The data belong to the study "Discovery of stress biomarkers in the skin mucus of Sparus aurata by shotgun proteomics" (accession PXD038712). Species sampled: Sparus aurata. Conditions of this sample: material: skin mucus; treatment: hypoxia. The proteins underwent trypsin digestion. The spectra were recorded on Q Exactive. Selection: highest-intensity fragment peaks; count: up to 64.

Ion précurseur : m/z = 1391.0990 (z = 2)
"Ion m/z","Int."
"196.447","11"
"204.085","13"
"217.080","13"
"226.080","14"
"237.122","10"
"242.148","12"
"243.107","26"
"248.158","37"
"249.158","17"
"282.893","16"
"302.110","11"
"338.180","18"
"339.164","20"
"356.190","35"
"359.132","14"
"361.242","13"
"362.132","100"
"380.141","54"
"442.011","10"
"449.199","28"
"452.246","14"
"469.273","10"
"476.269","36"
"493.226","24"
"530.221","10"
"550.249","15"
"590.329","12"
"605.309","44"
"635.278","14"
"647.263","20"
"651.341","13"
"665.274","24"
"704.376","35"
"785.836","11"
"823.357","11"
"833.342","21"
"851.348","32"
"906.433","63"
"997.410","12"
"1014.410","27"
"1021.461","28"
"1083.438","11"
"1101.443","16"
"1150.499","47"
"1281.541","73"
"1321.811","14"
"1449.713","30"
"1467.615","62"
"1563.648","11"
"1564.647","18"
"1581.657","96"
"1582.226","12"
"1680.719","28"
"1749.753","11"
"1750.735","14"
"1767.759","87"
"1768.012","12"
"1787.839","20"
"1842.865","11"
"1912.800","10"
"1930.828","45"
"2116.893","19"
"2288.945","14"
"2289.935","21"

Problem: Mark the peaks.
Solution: [(248.158, "y2 +TK"), (361.242, "y3 +L"), (476.269, "y4 +D"), (605.309, "y5 +E"), (704.376, "y6 +V"), (906.433, "y8 +SD"), (1021.461, "y9 +D"), (1150.499, "y10 +E"), (1281.541, "y11 +M"), (1467.615, "y12 +W"), (1581.657, "y13 +N"), (1680.719, "y14 +V"), (1767.759, "y15 +S"), (1930.828, "y16 +Y"), (2116.893, "y17 +W"), (2288.945, "y19 +GD"), (217.080, "b2 +DT"), (380.141, "b3 +Y"), (493.226, "b4 +L"), (550.249, "b5 +G"), (665.274, "b6 +D"), (851.348, "b7 +W"), (1014.410, "b8 +Y"), (1101.443, "b9 +S"), (1563.648, "y13-H2O"), (1564.647, "y13-NH3"), (1749.753, "y15-H2O"), (1750.735, "y15-NH3"), (1912.800, "y16-H2O"), (362.132, "b3-H2O"), (647.263, "b6-H2O"), (833.342, "b7-H2O"), (1083.438, "b9-H2O"), (823.357, "a7"), (302.110, "DW internal"), (359.132, "GDW internal"), (449.199, "YLGD internal"), (2289.935, "y19 isotope")]

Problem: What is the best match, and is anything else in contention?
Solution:
1. DTYLGDWYSVNWMEDSDVEDLTK: very strong

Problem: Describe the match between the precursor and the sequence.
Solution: The m/z should be 1391.0973 in theory, so the error is +1.3 ppm.

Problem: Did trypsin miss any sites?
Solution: No missed cleavages.